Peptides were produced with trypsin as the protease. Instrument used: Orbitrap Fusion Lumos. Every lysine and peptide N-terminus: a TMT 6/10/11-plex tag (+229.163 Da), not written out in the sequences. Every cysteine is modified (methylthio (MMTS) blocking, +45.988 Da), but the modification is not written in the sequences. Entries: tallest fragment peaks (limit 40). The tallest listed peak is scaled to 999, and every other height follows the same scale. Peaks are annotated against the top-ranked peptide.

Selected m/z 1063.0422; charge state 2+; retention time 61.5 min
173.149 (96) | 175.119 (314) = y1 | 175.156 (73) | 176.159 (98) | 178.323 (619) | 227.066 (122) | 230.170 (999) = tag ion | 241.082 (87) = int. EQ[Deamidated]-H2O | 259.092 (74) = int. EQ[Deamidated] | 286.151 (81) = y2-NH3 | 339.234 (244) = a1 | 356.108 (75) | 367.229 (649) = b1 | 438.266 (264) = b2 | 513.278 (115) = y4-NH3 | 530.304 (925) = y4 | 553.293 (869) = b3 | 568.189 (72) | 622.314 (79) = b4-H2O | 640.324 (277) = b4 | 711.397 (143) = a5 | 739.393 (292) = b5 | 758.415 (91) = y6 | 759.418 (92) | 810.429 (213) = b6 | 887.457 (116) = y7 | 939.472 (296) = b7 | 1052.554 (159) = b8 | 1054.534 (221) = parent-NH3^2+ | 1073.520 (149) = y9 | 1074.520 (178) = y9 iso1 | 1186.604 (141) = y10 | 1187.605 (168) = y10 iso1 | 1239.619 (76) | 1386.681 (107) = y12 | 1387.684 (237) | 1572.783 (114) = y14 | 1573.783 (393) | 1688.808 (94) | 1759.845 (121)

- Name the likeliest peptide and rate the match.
  HADSVAELGEQ[Deamidated]IDNLQR
Confidence: near certain, 98%

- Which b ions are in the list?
  b1, b2, b3, b4, b5, b6, b7 and b8.

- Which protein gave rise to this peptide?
  Myosin-2 (Myh2, G3UW82), residues 1203 to 1219; number of other genes with the same peptide: 5.

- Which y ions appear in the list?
  y1, y4, y6, y7, y9, y10, y12 and y14.